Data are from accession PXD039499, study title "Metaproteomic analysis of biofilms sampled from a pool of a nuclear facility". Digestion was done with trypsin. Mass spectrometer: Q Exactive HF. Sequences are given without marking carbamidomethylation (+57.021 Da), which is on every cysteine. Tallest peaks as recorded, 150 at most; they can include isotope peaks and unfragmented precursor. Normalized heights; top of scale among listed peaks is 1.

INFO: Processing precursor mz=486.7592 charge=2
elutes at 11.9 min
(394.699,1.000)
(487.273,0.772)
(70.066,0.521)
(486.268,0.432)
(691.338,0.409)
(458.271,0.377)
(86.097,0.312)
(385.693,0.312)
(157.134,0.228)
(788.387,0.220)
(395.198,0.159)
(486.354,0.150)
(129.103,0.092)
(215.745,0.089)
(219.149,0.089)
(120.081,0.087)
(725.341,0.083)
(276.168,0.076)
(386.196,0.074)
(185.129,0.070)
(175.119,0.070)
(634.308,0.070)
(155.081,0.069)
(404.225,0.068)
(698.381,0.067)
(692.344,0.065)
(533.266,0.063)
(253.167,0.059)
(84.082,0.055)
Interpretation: IAPGTESAAR
Probability: 0.99
Chemical formula: C40H69N13O15; Monoisotopic mass: 971.5036 Da; Precursor error: +0.2 ppm; Matched intensity: 60%; Bond coverage: 6 of 9; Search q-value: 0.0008; Measured neutral mass: 971.504 Da; Order not shown by the fragments: I1-A2, S7-A9
Explained peaks:
| m/z | ion |
|---|---|
| 394.699 | y8++ |
| 70.066 | Imm-P |
| 691.338 | y7 |
| 86.097 | Imm-L/I |
| 385.693 | y8-H2O++ |
| 157.134 | a2 |
| 788.387 | y8 |
| 395.198 | y8++ M+1 |
| 386.196 | y8-H2O++ M+1 |
| 185.129 | b2 |
| 175.119 | y1 |
| 634.308 | y6 |
| 155.081 | internal-PG |
| 404.225 | y4 |
| 692.344 | y7 M+1 |
| 533.266 | y5 |